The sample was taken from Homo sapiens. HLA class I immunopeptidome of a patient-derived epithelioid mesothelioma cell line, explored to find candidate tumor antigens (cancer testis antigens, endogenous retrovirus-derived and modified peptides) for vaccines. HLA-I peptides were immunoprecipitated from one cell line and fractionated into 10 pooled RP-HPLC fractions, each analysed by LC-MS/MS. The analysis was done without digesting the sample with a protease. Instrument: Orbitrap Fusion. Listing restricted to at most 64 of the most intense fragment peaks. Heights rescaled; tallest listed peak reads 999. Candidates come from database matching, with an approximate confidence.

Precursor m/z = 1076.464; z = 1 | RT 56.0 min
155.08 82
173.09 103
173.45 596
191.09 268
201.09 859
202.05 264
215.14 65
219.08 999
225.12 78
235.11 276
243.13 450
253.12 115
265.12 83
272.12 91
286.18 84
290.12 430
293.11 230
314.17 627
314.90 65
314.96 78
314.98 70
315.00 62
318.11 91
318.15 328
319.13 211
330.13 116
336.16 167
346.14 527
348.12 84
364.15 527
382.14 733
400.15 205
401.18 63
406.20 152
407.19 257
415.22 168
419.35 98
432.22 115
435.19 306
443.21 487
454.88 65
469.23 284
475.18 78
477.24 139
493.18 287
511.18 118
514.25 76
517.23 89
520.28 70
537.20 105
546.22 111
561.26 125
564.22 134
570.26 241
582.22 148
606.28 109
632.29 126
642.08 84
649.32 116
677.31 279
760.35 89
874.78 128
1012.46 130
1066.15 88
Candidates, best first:
#1 AEIEYAM(ox)AY	0.99
Mods: oxidation on M7 | Chemical formula: C48H69N9O17S | Calculated monoisotopic mass: 1075.4532 Da | Intensity explained: 49% | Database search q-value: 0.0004 | Source protein: Myeloid-derived growth factor (MYDGF, Q969H8) | Protein positions: 115-123
Annotated peaks:
173.09 → a2+
201.09 → b2+
235.11 → y2-H2O+
253.12 → y2+
286.18 → a3+
290.12 → int(AM(ox)A)
314.17 → b3+
336.16 → y3-CH4SO+
346.14 → int(EYA-H2O)
364.15 → int(EYA)
382.14 → y3-H2O+
400.15 → y3+
406.20 → int(IEY)
407.19 → y4-CH4SO+
415.22 → a4+
443.21 → b4+
477.24 → int(IEYA)
511.18 → int(EYAM(ox))
570.26 → y5-CH4SO+
606.28 → b5+
649.32 → a6+
677.31 → b6+
760.35 → b7-CH4SO+